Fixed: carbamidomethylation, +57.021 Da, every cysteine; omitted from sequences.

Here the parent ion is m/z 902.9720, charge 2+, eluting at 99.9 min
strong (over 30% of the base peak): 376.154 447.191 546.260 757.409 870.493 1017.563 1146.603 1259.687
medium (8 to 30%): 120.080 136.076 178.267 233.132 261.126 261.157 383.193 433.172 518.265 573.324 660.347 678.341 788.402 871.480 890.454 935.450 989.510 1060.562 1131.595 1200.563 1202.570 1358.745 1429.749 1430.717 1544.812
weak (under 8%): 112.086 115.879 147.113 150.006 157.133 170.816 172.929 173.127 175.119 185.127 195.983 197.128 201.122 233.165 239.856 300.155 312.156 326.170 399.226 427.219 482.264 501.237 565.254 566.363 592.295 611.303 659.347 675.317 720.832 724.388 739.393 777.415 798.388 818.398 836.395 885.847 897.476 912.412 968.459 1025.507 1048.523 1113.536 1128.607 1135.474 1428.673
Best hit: M(ox)LDAVIEFLPSPTEVK
Reliability: 0.99
Runners-up: none found
Chemical formula: C82H133N17O26S; Calculated monoisotopic mass: 1803.9328 Da; Precursor mass error: -1.9 ppm; Explained intensity: 65%; Backbone bonds with an ion: 11 of 15; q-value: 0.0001; Measured neutral mass: 1803.929 Da; Residues whose order the peaks leave open: M1-L2, P10-S11, P12-T13, E14-V15
Peak assignments:
147.11: y1
573.32: y5
757.41: y7
870.49: y8
1017.56: y9
1146.60: y10
1259.69: y11
1358.75: y12
1544.81: y14
261.13: b2
376.15: b3
447.19: b4
546.26: b5
659.35: b6
935.45: b8
1430.72: b13
739.39: y7-H2O
197.13: b2-CH4SO
312.16: b3-CH4SO
383.19: b4-CH4SO
482.26: b5-CH4SO
724.39: b7-CH4SO
233.13: a2
518.27: a5
300.16: LDA internal
399.23: LDAV internal
427.22: PTEV internal
611.30: PSPTEV internal
120.08: Imm-F

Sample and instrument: Digestion: trypsin. Instrument = LTQ Orbitrap; fragmentation = HCD.